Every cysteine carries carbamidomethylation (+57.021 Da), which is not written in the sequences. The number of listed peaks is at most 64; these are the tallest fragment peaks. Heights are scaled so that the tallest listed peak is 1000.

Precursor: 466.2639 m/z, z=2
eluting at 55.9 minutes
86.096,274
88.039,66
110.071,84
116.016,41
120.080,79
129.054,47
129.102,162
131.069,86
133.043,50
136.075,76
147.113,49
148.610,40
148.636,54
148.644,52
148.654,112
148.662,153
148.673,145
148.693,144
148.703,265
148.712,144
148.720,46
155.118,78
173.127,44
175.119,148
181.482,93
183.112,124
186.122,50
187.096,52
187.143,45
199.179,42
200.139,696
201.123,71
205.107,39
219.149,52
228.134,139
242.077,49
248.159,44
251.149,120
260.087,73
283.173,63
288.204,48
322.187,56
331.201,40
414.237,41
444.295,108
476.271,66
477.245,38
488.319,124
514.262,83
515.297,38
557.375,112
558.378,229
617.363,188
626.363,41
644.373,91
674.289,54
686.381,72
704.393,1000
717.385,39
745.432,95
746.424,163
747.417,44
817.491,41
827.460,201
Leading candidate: NLSESLLR - secure
Mods: none
Chemical formula: C39H70N12O14
Explained intensity: 37%
Bond coverage: 5 of 7
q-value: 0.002
Neutral mass: 930.513 Da
Peptide ends: one end was not made by the enzyme
Assignments: 86.096 (imm L/I), 175.119 (y1+), 200.139 (a2+), 228.134 (b2+), 288.204 (y2+), 488.319 (y4+), 617.363 (y5+), 686.381 (y6-H2O+), 704.393 (y6+)

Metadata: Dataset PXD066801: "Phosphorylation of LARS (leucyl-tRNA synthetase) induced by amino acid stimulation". The biological material was derived from Homo sapiens. The study asks which post-translational modifications leucyl-tRNA synthetase (LARS) acquires when cells are stimulated with amino acids, linked to its lysosomal, mTORC1-activating role. FLAG-tagged LARS expressed in HEK293T cells was affinity-purified after 24 h amino acid starvation or after 1 h amino acid restimulation, and the LARS gel band was analysed for phosphorylation. Protease: trypsin. Recorded on Orbitrap Eclipse.